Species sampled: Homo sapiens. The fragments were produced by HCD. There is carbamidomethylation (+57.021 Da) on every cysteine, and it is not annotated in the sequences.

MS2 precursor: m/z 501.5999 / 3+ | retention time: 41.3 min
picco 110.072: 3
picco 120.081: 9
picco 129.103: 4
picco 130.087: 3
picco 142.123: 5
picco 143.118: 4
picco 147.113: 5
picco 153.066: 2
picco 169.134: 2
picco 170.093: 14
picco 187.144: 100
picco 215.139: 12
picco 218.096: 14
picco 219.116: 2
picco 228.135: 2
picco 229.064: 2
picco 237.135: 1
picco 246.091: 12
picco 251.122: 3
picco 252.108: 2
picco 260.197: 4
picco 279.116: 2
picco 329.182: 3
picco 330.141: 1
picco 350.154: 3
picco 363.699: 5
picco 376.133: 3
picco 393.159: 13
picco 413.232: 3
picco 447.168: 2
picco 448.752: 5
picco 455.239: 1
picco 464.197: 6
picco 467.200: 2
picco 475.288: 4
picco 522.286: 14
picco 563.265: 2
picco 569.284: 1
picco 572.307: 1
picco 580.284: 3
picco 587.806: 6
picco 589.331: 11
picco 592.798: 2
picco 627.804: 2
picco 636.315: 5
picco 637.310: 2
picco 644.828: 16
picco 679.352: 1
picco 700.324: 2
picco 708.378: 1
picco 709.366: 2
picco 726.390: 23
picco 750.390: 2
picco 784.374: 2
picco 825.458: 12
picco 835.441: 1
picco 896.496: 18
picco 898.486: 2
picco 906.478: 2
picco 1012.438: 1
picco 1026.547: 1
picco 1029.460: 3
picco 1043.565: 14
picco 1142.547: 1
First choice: TINMFAVHNSQLK
P(correct): 0.99
Lower-ranked matches: nothing close
Chemical formula: C66H107N19O19S
Monoisotopic mass: 1501.7711 Da
Share of listed intensity explained: 84%
Bonds covered: 10 of 12
Protein's organism: Homo sapiens
Precursor neutral mass: 1501.778 Da
Order not shown by the fragments: T1-I2, S10-Q11
Matched peaks: 147.113 = y(1); 260.197 = y(2); 475.288 = y(4); 589.331 = y(5); 726.390 = y(6); 363.699 = y(6)++; 825.458 = y(7); 413.232 = y(7)++; 896.496 = y(8); 448.752 = y(8)++; 1043.565 = y(9); 522.286 = y(9)++; 587.806 = y(10)++; 644.828 = y(11)++; 215.139 = b(2); 329.182 = b(3); 129.103 = y(1)-H2O; 130.087 = y(1)-NH3; 572.307 = y(5)-NH3; 708.378 = y(6)-H2O; 709.366 = y(6)-NH3; 1026.547 = y(9)-NH3; 636.315 = y(11)-NH3++; 187.144 = a(2); 218.096 = internal NM-CO; 228.135 = internal IN; 237.135 = internal VH; 246.091 = internal NM; 251.122 = internal MF-CO; 252.108 = internal HN; 279.116 = internal MF; 330.141 = internal NSQ; 350.154 = internal MFA; 393.159 = internal NMF; 455.239 = internal FAVH; 464.197 = internal NMFA; 467.200 = internal HNSQ; 110.072 = H immonium; 120.081 = F immonium